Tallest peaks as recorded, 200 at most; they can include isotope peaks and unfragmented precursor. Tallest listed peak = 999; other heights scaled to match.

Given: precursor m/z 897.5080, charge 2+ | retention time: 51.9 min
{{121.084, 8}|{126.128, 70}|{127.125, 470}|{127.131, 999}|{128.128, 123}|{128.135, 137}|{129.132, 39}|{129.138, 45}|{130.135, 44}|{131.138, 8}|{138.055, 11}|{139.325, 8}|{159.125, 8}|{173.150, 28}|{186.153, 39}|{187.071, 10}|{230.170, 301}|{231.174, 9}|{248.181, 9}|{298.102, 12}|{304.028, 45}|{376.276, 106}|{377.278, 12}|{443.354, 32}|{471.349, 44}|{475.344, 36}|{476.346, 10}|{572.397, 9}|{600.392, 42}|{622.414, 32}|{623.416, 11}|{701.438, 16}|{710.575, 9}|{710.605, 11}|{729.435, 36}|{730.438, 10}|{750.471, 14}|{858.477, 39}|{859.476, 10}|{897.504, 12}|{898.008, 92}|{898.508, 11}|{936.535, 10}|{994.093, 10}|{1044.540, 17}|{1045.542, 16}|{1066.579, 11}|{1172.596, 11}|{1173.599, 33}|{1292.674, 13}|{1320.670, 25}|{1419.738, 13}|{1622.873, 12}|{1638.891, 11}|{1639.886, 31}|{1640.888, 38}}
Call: K[TMT6plex]LEEEGEQFVK[TMT6plex] (almost certain)
Elemental formula: C75[13C]8H134N16[15N]2O25
Precursor mass error: +2.1 ppm
Bonds covered: 8 of 10
Order taken from the database: K1-L2, G6-E7
Annotation:
m/z 376.28: y1
m/z 475.34: y2
m/z 622.41: y3
m/z 750.47: y4
m/z 936.54: y6
m/z 471.35: b2
m/z 600.39: b3
m/z 729.44: b4
m/z 858.48: b5
m/z 1044.54: b7
m/z 1172.60: b8
m/z 443.35: a2
m/z 572.40: a3
m/z 701.44: a4
m/z 897.50: parent^2
m/z 230.17: whole tag
m/z 126.13: tag reporter
m/z 127.13: tag reporter
m/z 127.13: tag reporter
m/z 128.13: tag reporter
m/z 128.14: tag reporter
m/z 129.13: tag reporter
m/z 129.14: tag reporter
m/z 130.14: tag reporter
m/z 131.14: tag reporter
m/z 231.17: whole tag 13C
m/z 377.28: y1 13C
m/z 476.35: y2 13C
m/z 623.42: y3 13C
m/z 730.44: b4 13C
m/z 859.48: b5 13C
m/z 1045.54: b7 13C

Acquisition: The sample was sourced from Mus musculus. The sample: material: liver. Peptides were generated by digestion with trypsin. Spectrometer: Q Exactive HF.